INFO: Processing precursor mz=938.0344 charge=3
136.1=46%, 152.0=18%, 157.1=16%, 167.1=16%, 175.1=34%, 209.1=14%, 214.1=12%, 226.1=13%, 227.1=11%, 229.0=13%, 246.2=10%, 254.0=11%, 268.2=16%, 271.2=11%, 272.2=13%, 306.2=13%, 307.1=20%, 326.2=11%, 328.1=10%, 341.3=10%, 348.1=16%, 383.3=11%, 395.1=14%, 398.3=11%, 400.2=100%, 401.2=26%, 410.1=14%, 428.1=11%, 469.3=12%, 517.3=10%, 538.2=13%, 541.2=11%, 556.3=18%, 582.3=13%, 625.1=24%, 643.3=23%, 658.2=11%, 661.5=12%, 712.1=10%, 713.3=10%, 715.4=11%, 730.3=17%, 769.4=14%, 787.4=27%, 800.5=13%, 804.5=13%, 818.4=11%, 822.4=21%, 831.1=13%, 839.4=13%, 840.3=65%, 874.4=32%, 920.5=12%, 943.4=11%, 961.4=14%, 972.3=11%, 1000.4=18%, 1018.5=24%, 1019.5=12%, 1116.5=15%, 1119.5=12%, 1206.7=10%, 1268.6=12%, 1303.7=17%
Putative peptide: no peptide assigned
Observed mass: 2811.081 Da

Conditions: Source species: Mus musculus. Data acquired on Orbitrap Fusion Lumos. Fragment masses are of low resolution, good to about 0.5 m/z.